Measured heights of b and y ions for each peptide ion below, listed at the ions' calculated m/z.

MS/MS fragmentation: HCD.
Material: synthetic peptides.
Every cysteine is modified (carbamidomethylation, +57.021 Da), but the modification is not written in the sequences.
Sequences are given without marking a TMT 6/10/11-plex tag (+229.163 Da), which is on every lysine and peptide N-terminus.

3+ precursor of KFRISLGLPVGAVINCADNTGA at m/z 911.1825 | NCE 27
899.079 <100> b13^2
955.621 <67> b14^2
687.455 <65> b8^2
849.545 <64> b12^2
785.516 <53> b10^2
1012.643 <48> b15^2
1185.690 <29> b18^2
1128.177 <23> b17^2
1242.712 <17> b19^2
248.124 <13> y3
814.027 <13> b11^2
1092.658 <9> b16^2
1358.637 <8> y14
630.913 <6> b7^2
822.305 <6> y8

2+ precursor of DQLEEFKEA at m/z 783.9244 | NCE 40
345.197 <100> b1
473.256 <80> b2
715.382 <54> b4
844.425 <53> b5
586.340 <35> b3
723.424 <28> y4
576.355 <27> y3
991.493 <19> b6
852.466 <17> y5
981.509 <14> y6
674.879 <11> b7^2
739.401 <9> b8^2
1094.593 <9> y7
1222.652 <7> y8

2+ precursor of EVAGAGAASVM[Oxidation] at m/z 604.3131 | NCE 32
166.053 <100> y1
714.398 <97> b6
785.435 <87> b7
943.505 <71> b9
856.473 <68> b8
265.122 <35> y2
657.377 <32> b5
586.340 <19> b4
529.318 <15> b3
458.281 <14> b2
1042.573 <10> b10
359.213 <8> b1
352.154 <7> y3
423.191 <3> y4

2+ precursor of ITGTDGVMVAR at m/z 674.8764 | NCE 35
632.355 <100> y6
717.398 <55> b5
343.254 <47> b1
1006.499 <45> y10
175.119 <40> y1
873.488 <32> b7
1004.528 <23> b8
774.419 <19> b6
905.451 <16> y9
444.302 <13> b2
1103.597 <11> b9
1174.634 <9> b10
246.156 <5> y2
476.265 <4> y4
501.323 <4> b3
602.371 <4> b4
848.429 <4> y8
345.224 <3> y3
747.382 <3> y7
575.333 <1> y5

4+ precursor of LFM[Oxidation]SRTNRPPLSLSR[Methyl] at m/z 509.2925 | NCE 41
476.283 <100> y4
343.254 <84> b1
490.323 <75> b2
189.135 <69> y1
686.420 <51> y6
577.836 <50> y10^2
783.472 <48> y7
527.312 <46> y9^2
589.367 <33> y5
392.240 <29> y7^2
437.593 <26> y11^3
276.167 <19> y2
389.251 <18> y3
343.713 <12> y6^2
466.604 <12> y12^3
470.290 <8> y8^2
823.456 <8> b12^2
549.306 <4> b12^3